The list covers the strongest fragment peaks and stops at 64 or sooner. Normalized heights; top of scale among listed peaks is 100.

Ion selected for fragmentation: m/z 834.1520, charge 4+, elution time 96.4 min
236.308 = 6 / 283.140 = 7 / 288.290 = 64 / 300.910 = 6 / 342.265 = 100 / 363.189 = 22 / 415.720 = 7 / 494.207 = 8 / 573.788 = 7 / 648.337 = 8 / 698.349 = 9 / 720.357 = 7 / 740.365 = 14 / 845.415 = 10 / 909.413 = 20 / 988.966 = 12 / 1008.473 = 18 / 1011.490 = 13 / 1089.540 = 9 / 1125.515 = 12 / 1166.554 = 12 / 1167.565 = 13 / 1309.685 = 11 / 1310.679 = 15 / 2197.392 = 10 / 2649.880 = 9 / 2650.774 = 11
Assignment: LIHSGGPYGENLAWGSGDLSGVSAVNM(ox)WVSEK
Reliability: 60%
Alternative assignments: something else (40%)
Assigned peaks: 363.189 is y3 +SEK; 648.337 is y5 +WV; 909.413 is y7 +NM(ox); 1008.473 is y8 +V; 1166.554 is y10 +SA; 1011.490 is b10; 845.415 is y7-CH4SO; 1167.565 is y10 isotope

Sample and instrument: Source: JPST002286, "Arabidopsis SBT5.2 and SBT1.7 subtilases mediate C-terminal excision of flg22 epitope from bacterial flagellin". Proteins were cut into peptides with trypsin. These are HCD spectra acquired on Q Exactive.